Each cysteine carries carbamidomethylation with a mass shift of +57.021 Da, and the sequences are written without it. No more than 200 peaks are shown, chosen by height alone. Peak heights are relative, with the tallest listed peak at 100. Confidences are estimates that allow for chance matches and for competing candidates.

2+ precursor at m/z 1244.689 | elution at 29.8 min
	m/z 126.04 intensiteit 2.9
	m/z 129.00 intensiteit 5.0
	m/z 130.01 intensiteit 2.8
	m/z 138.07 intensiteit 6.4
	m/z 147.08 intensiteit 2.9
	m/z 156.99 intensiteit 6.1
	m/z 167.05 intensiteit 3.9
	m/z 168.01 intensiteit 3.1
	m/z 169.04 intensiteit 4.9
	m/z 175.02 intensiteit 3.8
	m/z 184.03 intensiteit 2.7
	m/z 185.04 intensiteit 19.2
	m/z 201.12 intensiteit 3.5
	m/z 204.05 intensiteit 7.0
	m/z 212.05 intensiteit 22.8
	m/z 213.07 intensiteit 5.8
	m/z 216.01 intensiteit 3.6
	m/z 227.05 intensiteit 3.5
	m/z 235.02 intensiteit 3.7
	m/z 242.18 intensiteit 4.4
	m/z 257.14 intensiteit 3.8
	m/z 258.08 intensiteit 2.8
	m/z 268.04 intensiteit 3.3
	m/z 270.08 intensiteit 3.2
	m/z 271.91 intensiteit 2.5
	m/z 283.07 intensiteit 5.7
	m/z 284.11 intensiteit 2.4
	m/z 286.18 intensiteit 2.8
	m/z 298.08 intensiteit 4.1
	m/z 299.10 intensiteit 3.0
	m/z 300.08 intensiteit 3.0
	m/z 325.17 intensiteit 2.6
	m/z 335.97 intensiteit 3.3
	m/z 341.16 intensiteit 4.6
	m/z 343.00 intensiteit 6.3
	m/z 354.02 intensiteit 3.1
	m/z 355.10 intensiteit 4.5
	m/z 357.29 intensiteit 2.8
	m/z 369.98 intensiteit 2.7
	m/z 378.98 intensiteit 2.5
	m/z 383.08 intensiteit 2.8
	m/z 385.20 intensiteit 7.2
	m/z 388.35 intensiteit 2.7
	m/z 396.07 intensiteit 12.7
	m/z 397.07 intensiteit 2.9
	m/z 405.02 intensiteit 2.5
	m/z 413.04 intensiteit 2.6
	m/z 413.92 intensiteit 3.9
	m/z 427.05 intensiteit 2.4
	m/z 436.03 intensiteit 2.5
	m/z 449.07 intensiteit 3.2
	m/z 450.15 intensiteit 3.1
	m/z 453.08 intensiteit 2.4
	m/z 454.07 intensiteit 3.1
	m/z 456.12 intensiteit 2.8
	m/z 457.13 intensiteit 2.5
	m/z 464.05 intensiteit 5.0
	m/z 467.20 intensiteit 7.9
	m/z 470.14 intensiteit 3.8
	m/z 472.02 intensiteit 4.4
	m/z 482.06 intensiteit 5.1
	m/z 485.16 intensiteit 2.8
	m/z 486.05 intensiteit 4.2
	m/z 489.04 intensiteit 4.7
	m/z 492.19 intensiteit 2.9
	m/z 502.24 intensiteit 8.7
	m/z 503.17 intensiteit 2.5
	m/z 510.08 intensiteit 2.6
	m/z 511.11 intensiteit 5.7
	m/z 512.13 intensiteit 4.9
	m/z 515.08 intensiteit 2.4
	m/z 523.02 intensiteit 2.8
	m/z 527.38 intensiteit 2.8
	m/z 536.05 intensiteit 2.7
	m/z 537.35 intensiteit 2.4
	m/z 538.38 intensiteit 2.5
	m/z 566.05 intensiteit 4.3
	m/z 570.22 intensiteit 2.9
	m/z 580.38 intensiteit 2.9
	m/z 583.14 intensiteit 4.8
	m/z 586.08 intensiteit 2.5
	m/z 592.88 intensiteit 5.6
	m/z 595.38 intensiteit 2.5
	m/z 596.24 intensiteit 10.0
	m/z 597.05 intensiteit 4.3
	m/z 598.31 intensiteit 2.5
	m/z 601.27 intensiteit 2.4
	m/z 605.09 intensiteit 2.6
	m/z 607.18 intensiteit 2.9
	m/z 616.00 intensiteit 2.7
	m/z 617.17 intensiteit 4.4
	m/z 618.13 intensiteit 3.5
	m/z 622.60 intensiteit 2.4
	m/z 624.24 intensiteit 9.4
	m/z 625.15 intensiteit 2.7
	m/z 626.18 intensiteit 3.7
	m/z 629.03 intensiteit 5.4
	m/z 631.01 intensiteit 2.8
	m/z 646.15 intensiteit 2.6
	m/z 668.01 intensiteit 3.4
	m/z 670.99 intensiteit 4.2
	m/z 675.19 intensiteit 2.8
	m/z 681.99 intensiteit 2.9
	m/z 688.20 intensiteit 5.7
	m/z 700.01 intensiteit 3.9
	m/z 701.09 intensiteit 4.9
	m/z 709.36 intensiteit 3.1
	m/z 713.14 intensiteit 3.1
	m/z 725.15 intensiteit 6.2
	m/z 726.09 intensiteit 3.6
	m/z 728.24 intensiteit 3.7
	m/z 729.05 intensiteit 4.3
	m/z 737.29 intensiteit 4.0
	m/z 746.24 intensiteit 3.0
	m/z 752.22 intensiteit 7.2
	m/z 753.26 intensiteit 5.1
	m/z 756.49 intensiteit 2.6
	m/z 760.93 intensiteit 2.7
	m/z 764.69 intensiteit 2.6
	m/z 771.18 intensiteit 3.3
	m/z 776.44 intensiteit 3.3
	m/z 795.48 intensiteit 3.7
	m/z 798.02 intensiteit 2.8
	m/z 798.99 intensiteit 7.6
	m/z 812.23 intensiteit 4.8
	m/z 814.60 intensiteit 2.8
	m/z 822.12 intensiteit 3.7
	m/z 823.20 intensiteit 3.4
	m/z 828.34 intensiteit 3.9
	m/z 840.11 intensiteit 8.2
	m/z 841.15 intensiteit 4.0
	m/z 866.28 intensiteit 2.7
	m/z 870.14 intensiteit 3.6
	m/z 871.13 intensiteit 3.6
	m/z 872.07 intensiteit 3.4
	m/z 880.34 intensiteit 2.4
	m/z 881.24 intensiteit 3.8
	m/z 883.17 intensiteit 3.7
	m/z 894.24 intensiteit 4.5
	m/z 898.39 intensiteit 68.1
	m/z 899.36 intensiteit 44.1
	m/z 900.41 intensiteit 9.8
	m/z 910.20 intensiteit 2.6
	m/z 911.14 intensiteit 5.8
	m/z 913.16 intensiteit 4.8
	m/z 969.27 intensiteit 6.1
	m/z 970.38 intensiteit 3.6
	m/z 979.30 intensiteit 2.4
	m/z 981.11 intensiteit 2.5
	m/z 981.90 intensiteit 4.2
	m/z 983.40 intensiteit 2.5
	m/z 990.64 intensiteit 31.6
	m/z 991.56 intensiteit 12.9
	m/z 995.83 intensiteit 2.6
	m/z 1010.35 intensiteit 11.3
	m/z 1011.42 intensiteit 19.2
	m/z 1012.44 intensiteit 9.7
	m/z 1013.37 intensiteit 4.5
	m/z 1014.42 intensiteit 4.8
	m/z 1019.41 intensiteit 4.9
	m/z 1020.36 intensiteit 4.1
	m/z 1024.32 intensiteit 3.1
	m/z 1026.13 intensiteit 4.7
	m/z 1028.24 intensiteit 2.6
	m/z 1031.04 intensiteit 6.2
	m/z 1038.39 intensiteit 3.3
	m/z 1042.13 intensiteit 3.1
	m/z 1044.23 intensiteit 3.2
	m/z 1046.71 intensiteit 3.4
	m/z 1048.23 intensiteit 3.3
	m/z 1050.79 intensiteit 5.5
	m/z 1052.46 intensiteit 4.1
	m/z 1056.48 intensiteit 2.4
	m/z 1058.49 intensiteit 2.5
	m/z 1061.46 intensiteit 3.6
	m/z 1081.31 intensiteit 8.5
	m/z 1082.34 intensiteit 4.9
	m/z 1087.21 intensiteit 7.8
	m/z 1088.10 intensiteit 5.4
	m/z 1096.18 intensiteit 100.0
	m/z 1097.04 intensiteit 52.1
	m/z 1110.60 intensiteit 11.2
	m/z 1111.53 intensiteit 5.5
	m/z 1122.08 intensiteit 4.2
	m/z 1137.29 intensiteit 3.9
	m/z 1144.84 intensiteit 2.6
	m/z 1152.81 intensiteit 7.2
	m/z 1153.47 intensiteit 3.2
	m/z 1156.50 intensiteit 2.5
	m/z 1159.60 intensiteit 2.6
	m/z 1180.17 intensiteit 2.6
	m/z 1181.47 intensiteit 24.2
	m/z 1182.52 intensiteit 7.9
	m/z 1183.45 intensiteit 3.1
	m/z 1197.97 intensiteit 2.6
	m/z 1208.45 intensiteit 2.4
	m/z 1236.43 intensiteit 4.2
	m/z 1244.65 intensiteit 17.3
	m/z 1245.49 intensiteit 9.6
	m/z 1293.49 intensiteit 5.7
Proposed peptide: ALIPNPSAEEDAVAVIPLADNLKK
Reliability: 0.90
Molecular formula: C111H186N28O36
Intensity explained: 33%
Backbone bonds with an ion: 12 of 23
Organism: Drosophila melanogaster
Order taken from the database: A1-L2, P4-N5, P6-A12, P17-L18, N21-K23
What each peak is:
147.08,y1
156.99,a2
167.05,b2-H2O
185.04,b2
270.08,a3
298.08,b3
492.19,b5-NH3
502.24,y4
503.17,y4+i
617.17,y5
688.20,y6
898.39,y8
899.36,y8+i
990.64,y19^2
1011.42,y9
1012.44,y9+i
1096.18,y21^2
1110.60,y10
1111.53,y10+i
1181.47,y11
1182.52,y11+i
1208.45,b12

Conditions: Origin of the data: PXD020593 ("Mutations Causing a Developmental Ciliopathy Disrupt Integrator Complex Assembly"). Species listed for the study: Drosophila melanogaster and Homo sapiens. Conditions of this sample: strain: S2. Protein digestion was performed with trypsin. Instrument for these spectra: Orbitrap Fusion. Fragment m/z values are accurate only to about 0.5.